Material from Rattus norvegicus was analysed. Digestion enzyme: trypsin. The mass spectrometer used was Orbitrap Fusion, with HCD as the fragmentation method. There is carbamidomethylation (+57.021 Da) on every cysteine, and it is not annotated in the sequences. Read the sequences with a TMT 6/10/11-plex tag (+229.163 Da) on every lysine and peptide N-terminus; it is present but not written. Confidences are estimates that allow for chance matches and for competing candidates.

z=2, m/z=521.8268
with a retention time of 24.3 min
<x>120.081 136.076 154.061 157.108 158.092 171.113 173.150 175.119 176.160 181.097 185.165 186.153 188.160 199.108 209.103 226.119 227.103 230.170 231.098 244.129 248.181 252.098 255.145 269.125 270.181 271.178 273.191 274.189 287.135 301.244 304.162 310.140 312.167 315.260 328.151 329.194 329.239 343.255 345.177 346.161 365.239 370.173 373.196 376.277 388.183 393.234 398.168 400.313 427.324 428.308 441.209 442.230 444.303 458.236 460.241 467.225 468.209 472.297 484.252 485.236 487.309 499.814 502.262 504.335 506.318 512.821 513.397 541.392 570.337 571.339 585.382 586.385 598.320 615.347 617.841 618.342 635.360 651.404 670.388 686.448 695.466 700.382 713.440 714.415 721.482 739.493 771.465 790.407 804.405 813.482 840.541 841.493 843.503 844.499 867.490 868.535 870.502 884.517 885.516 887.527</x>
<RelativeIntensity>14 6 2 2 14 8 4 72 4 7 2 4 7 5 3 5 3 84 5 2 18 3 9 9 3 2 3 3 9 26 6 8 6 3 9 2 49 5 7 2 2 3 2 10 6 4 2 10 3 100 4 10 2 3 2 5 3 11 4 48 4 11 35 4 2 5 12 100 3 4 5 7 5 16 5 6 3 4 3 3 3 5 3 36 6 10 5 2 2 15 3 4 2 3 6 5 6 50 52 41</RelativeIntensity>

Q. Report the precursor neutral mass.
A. The calculation (m/z − 1.00728) × 2 returns 1041.639 Da.

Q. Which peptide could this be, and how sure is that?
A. VVIPTER, probability 0.99

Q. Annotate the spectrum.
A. 541.392 [b3] | 428.308 [b2] | 230.170 [cleaved tag] | 175.119 [y1] | 329.239 [b1] | 485.236 [y4-17] | 714.415 [y6] | 502.262 [y4] | 301.244 [a1] | 615.347 [y5] | 158.092 [y1-17] | 513.397 [a3] | 400.313 [a2] | 739.493 [b5] | 287.135 [y2-17] | 328.151 [PTE internal] | 310.140 [PTE-18 internal] | 171.113 [PT-28 internal] | 181.097 [PT-18 internal] | 388.183 [y3-17] | 304.162 [y2] | 721.482 [b5-18] | 199.108 [PT internal] | 512.821 [precursor-18^2+] | 868.535 [b6] | 598.320 [y5-17] | 231.098 [TE internal] | 484.252 [y4-18] | 840.541 [a6] | 157.108 [y1-18]

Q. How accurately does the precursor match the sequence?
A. Calculated m/z 521.8265 implies an error of +0.5 ppm.